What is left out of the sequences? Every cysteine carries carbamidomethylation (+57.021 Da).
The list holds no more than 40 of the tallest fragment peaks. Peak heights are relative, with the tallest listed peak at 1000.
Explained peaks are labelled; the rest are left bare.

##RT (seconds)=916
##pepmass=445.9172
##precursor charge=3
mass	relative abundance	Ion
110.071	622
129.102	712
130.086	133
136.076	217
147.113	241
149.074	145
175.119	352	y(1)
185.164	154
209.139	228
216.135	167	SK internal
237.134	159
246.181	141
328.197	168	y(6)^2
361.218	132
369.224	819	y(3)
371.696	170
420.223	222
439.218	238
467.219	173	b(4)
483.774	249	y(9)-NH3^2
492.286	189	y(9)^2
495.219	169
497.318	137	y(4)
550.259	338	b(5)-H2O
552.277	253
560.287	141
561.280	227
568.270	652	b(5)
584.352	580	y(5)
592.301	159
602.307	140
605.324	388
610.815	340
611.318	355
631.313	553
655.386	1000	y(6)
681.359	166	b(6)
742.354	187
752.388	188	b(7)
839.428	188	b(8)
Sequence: QE[-18.0106]LNTIASKPPR, probability 0.70; or QELNT[-18.0106]IASKPPR, probability 0.15
Localization is not certain.

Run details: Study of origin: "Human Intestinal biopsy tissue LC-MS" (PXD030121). Sampled organism(s): Homo sapiens. Sample details: material: colon biopsy tissue; clinical group: severe ulcerative colitis; treatment: none (no infliximab history). The proteins were cleaved with trypsin. Mass spectrometer Orbitrap Exploris 480, fragmentation HCD.